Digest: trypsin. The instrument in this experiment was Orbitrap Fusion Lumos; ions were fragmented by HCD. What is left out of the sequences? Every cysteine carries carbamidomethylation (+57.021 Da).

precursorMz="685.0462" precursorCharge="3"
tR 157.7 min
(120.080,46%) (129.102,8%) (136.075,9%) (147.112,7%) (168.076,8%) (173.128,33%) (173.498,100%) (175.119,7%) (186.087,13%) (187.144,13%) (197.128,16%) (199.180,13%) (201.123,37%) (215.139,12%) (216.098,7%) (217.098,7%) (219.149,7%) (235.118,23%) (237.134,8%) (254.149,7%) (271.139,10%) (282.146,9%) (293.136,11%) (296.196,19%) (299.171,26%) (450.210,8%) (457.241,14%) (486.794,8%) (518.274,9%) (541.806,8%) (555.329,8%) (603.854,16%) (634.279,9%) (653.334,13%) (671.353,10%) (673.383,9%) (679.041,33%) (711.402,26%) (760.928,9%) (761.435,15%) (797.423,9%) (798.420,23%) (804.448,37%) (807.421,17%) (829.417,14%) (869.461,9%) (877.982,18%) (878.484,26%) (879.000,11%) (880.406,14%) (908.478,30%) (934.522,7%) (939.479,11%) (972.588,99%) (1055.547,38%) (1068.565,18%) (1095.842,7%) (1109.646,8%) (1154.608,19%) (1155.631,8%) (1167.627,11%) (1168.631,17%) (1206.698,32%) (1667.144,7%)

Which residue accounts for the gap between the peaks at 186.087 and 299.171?
The observed gap, 113.084, agrees with the residue mass of leucine or isoleucine (L/I), 113.084.

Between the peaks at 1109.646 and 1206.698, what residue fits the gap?
That is a gap of 97.052, so it matches proline (P) (residue mass 97.053).

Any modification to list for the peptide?
Nope.

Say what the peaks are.
* 175.119 = y1
* 972.588 = y8
* 486.794 = y8++
* 1109.646 = y9
* 555.329 = y9++
* 1206.698 = y10
* 603.854 = y10++
* 711.402 = y12++
* 760.928 = y13++
* 804.448 = y14++
* 877.982 = y15++
* 934.522 = y16++
* 186.087 = b2
* 299.171 = b3
* 869.461 = y15-NH3++
* 168.076 = b2-H2O
* 282.146 = b3-NH3
* 829.417 = b8-H2O
* 679.041 = p-H2O+++
* 450.210 = int TNPH
* 120.080 = imm F
* 761.435 = y13++ 13C
* 878.484 = y15++ 13C

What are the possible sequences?
QGIFSVTNPHPEIFLVVR
ID confidence: 0.99